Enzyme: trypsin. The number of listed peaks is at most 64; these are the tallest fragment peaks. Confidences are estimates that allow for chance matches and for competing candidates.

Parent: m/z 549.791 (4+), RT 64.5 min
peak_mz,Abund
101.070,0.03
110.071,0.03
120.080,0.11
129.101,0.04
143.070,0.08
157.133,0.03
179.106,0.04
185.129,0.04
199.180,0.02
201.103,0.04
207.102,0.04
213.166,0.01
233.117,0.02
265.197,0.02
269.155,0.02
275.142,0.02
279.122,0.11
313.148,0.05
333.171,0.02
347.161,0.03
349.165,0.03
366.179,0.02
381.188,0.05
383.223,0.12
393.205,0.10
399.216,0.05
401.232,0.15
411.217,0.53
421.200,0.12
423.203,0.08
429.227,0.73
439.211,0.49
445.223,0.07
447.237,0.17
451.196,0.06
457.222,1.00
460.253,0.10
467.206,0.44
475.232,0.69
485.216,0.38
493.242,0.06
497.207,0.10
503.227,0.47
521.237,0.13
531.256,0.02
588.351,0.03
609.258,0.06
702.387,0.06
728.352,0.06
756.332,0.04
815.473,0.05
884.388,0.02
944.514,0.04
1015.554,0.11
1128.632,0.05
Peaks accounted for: 460.253 -> y4 | 588.351 -> y5 +K | 702.387 -> y6 +N | 815.473 -> y7 +L | 944.514 -> y8 +E | 1015.554 -> y9 +A | 1128.632 -> y10 +L | 366.179 -> b3 +DIH | 609.258 -> b5 +QD | 756.332 -> b6 +F | 884.388 -> b7 +Q | 101.070 -> Imm-Q | 110.071 -> Imm-H | 120.080 -> Imm-F
Proposed peptide: DIHQDFQALLAELNKPSTR
Conf.: 0.90
Elemental formula: C96H154N28O31 | Monoisotopic mass: 2195.1335 Da | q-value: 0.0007 | Neutral mass: 2195.135 Da